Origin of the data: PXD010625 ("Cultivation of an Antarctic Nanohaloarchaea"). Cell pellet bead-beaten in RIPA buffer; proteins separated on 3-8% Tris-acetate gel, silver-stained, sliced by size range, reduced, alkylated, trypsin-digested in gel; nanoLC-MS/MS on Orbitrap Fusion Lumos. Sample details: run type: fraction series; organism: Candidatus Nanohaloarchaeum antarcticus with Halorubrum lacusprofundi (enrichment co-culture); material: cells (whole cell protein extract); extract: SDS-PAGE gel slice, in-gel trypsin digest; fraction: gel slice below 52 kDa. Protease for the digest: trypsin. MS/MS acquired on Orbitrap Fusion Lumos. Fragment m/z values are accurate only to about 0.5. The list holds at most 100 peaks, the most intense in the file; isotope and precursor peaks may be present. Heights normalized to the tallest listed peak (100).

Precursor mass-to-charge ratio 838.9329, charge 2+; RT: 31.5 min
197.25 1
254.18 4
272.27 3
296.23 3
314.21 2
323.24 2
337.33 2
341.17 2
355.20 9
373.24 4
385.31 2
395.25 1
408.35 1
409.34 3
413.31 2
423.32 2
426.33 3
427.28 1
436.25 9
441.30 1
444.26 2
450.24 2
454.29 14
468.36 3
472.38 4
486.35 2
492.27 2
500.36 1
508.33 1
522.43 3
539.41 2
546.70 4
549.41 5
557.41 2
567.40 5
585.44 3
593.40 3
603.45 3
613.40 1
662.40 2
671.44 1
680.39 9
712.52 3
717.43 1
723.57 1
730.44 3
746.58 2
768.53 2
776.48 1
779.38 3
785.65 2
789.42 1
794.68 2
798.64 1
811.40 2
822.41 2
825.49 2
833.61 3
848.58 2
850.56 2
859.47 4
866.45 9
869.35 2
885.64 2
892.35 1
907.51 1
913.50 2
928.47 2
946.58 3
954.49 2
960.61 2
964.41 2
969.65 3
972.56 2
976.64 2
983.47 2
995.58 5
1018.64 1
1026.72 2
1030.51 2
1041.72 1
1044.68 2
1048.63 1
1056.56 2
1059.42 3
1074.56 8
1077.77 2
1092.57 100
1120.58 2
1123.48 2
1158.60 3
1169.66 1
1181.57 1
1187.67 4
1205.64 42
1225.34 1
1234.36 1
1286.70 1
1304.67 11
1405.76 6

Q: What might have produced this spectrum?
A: GTLTVLPESVSTEESK
Match confidence: 99%

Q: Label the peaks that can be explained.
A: y5 (593.40), y6 (680.39), y7 (779.38), y8 (866.45), y9 (995.58), y10 (1092.57), y11 (1205.64), y11 2+ (603.45), y12 (1304.67), y13 (1405.76), b3 (272.27), b4 (373.24), b5 (472.38), b6 (585.44), b8 (811.40), y6-H2O (662.40), y8-H2O (848.58), y10-H2O (1074.56), y11-H2O (1187.67), b3-H2O (254.18), b4-H2O (355.20), b5-H2O (454.29), b6-H2O (567.40), a10 (969.65)

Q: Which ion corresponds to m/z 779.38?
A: m/z 779.38 corresponds to y7, i.e. the last 7 residues (VSTEESK), charge 1+.

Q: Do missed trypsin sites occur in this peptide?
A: Zero missed sites.

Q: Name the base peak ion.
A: The m/z 1092.57 peak is y10, meaning the last 10 residues (PESVSTEESK), charge 1+.

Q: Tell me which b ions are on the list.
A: b3, b4, b5, b6 and b8.